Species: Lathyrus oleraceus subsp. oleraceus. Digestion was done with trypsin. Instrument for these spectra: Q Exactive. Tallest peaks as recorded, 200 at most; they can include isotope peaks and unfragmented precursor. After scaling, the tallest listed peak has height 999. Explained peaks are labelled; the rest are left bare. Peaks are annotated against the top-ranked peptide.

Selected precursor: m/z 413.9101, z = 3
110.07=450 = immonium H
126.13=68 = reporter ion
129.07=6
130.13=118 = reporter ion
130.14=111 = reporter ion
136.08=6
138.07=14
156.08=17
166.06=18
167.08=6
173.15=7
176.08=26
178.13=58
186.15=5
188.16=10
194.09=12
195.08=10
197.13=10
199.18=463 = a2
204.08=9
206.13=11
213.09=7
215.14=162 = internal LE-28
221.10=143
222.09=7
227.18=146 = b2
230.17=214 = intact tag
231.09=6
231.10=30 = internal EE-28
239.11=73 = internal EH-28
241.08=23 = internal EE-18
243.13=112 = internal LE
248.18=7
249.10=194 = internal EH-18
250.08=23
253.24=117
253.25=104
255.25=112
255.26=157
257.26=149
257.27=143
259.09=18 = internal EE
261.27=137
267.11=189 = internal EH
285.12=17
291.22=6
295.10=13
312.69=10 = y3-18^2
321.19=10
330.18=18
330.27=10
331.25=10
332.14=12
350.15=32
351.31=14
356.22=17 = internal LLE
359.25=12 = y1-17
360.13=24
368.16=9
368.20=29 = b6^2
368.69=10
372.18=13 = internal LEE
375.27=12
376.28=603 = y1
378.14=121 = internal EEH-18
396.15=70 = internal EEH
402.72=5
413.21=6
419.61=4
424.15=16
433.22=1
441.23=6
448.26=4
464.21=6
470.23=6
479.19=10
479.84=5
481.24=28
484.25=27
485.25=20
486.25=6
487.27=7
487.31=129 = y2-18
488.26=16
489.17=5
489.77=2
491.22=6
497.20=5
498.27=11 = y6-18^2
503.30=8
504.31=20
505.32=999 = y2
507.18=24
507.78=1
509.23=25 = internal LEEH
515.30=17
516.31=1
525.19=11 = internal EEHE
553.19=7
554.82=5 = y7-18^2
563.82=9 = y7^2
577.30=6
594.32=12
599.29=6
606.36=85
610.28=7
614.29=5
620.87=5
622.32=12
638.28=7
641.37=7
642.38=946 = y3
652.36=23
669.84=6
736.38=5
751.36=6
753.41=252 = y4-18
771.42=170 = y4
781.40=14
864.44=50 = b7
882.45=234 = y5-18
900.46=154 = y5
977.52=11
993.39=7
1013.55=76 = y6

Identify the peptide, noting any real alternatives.
ILLEEHEK[TMT6plex]
Certainty: 0.99
Other candidates: n/a

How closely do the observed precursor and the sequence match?
The calculated m/z is 413.9097, so the error is +0.9 ppm.

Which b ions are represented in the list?
b2, b6 and b7.

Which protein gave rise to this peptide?
Provicilin (P02855, Pisum sativum), residues 8 to 15 (shared; other genes: 5).